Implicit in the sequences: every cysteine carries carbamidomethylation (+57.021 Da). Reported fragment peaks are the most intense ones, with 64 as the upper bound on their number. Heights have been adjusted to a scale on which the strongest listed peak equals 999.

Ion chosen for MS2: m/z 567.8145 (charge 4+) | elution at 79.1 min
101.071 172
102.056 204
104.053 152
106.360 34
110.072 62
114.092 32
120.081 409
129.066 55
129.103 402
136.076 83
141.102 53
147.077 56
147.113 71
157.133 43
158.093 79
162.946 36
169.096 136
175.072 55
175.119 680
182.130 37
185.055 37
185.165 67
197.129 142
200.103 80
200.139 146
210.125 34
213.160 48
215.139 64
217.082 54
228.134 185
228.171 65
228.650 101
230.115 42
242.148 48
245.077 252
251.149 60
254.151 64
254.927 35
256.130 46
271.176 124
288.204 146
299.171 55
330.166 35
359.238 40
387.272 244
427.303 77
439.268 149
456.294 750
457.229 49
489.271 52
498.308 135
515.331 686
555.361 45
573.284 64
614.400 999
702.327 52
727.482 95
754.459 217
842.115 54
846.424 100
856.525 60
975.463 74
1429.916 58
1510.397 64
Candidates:
* QLGLTTPTTLDEMIAQVPAIR (fairly high)
Modifications: none; Formula: C99H170N26O32S; Theoretical neutral mass: 2267.2195 Da; Error: +4.1 ppm; Backbone bonds with an ion: 8 of 20; Source protein: Multiple sugar transport system substrate-binding protein (HMPREF9195_01391, A0AA87NRL8); Protein positions: 164-184; Order not fixed by the main ion series: Q1-L2, L4-I14, A15-Q16
Fragment annotation: 101.071 is a1, 102.056 is E immonium, 104.053 is M immonium, 158.093 is y1-NH3, 175.119 is y1, 228.650 is y4++, 242.148 is b2, 271.176 is a3, 288.204 is y2, 299.171 is b3, 330.166 is int(TLD), 359.238 is y3, 439.268 is y4-NH3, 456.294 is y4, 555.361 is y5, 754.459 is y7
Likely also present: SSVKSELDEIVQVLR, 3+, precursor 567.99. Ions: 175.072 is b2, 387.272 is y3, 515.331 is y4, 614.400 is y5, 727.482 is y6, 846.424 is b8, 856.525 is y7, 975.463 is b9

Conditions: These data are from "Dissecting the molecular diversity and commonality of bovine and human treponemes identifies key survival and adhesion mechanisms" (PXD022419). Sample conditions: material: cell pellet. Cleavage enzyme: trypsin. Spectrometer: Q Exactive.